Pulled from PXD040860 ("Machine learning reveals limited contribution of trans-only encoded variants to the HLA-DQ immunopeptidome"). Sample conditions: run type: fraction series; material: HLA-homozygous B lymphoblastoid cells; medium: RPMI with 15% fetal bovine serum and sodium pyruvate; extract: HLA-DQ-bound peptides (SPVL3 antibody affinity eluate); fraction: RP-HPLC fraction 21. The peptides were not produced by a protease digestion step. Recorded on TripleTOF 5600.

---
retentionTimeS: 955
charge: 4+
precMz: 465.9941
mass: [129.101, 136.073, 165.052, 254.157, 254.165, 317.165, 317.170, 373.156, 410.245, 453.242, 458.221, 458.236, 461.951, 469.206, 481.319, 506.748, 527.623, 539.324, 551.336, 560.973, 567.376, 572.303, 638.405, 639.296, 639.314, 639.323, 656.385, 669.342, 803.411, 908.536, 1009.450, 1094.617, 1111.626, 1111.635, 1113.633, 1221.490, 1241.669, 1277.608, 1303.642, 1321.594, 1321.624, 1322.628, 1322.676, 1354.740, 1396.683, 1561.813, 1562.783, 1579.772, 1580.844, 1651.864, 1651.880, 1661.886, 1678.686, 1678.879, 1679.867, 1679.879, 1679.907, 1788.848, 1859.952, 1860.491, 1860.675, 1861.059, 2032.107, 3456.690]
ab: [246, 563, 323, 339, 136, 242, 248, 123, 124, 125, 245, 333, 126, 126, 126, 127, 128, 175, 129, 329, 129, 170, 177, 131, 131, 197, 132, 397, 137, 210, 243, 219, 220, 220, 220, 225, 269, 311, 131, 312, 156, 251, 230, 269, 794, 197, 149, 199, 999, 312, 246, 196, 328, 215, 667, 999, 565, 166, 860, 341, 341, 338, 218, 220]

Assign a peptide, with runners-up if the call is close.
RPVWVRNWQDKDVY
ID confidence: 99%
Other possibilities: none in contention

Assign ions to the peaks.
y5	639.296
y10	1322.628
b2	254.165
b7	908.536
b8	1094.617
b10²⁺	669.342
b13	1679.879
b12-H2O	1562.783
b13-H2O	1661.886
a13	1651.880
Y immonium	136.073

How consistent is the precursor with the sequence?
Theory gives m/z 465.9931; the error is then +2.2 ppm.

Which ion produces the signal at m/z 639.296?
The ion y5 gives the peak at m/z 639.296; it corresponds to the last 5 residues (DKDVY), charge 1+.

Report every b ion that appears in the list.
b2, b7, b8, b10 and b13.

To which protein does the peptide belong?
Hyaluronidase-2 (HYAL2, Q12891), residues 138 to 151.